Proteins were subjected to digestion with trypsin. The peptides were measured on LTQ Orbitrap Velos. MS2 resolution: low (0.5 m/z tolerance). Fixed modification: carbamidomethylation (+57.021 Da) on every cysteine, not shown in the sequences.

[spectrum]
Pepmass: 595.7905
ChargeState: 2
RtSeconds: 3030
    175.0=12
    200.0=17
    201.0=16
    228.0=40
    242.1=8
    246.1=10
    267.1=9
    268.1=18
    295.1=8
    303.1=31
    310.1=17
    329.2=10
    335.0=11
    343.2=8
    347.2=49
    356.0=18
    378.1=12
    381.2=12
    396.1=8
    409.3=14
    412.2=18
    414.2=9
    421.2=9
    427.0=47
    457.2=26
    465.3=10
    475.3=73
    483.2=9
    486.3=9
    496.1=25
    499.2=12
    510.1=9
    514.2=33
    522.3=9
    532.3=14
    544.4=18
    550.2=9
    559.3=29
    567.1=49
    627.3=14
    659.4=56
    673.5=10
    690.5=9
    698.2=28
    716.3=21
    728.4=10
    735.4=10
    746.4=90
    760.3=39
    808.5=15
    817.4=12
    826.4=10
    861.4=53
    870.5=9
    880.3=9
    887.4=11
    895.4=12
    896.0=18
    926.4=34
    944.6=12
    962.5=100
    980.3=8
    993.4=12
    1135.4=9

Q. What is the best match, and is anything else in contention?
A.
1. EDEASALQTAR, secure, 99%

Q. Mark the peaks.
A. y1+ 175.0, y2+ 246.1, y3+ 347.2, y4+ 475.3, y6+ 659.4, y7+ 746.4, y8+ 817.4, y8++ 409.3, b5+ 532.3, b7+ 716.3, y3-H2O+ 329.2, y7-H2O+ 728.4, b5-H2O+ 514.2, b8-H2O+ 826.4

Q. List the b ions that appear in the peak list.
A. b5 and b7.

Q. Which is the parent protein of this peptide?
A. Ubiquitin-conjugating enzyme E2, Putative (CGC20_9375, A0A3S5H5C0), residues 129 to 139.

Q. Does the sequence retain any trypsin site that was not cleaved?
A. None present.